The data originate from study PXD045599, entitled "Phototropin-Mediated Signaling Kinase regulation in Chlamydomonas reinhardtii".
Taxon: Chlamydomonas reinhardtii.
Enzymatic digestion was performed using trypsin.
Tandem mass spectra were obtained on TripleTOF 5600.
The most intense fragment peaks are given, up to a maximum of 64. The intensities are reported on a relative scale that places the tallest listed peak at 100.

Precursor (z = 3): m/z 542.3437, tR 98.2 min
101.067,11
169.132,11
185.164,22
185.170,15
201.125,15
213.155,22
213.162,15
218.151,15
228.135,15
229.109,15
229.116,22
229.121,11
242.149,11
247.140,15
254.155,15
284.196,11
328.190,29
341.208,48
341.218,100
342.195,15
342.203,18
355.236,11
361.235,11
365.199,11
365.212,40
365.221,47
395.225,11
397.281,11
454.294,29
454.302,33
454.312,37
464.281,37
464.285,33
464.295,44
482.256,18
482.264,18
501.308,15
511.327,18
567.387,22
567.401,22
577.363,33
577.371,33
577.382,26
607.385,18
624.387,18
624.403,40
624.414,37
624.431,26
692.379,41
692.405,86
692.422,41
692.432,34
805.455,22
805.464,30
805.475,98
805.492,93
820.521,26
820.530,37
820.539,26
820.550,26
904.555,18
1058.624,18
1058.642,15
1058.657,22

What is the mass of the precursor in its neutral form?
(m/z − 1.00728) × 3 = 1624.009 Da.

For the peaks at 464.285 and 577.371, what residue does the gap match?
The interval measures 113.086 and matches leucine or isoleucine (L/I), residue mass 113.084.

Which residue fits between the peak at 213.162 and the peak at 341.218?
Gap: 128.056 | Match: glutamine (Q) | Residue mass: 128.059

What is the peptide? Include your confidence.
IVQIIGPVLDIVFAK (confidence 99%)

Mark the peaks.
101.067	y2-NH3++
185.164	a2
201.125	y2-NH3
213.162	b2
218.151	y2
284.196	internal IIG
328.190	internal VLD
341.218	b3
342.203	internal LDI
355.236	internal QII
365.221	y3
454.302	b4
464.285	y4
501.308	y9++
567.387	b5
577.363	y11-H2O++
577.371	y5
607.385	b6-NH3
624.403	b6
692.405	y6
805.475	y7
820.530	b8
904.555	y8
1058.624	y10

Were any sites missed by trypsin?
No missed sites.

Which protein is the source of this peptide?
ATP synthase subunit beta, chloroplastic (atpB, P06541), residues 13 to 27.

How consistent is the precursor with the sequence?
A theoretical m/z of 542.3394 puts the error at +7.9 ppm.